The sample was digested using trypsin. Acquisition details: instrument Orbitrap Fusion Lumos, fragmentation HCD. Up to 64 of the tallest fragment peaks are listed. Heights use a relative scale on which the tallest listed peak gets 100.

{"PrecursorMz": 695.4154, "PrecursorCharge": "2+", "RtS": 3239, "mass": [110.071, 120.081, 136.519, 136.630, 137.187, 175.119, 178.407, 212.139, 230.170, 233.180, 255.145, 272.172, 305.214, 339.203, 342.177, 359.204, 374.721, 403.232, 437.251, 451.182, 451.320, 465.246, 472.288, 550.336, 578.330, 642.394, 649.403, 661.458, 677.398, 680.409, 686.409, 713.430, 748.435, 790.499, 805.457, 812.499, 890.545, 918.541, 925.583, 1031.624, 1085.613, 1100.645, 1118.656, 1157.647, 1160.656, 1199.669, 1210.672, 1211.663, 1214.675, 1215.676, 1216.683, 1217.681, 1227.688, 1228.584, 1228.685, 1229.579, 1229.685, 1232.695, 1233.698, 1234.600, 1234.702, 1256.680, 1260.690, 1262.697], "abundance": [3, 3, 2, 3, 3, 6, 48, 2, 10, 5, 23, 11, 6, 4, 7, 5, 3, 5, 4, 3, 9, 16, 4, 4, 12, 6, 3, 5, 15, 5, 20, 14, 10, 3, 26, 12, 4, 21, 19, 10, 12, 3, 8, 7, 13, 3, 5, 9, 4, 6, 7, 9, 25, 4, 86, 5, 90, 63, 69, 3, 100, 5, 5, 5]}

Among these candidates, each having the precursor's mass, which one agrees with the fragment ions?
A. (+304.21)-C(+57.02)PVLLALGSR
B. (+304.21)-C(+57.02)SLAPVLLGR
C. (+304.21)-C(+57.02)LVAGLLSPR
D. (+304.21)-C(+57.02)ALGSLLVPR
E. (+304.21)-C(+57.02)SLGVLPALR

Best fit: C
Series b and y, matched ions: 3 for A, 3 for B, 16 for C, 5 for D and 3 for E.

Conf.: 99%
Assignments: [(805.457, "b5"), (255.145, "y2-17"), (918.541, "b6"), (686.409, "p-18^2+"), (925.583, "y9"), (465.246, "b1"), (677.398, "b3"), (713.430, "y7"), (578.330, "b2"), (812.499, "y8"), (272.172, "y2"), (1031.624, "b7"), (748.435, "b4"), (1118.656, "b8"), (342.177, "y3-17"), (642.394, "y6"), (305.214, "cleaved tag"), (175.119, "y1"), (359.204, "y3"), (890.545, "a6"), (550.336, "a2"), (472.288, "y4"), (437.251, "a1"), (649.403, "a3"), (1100.645, "b8-18")]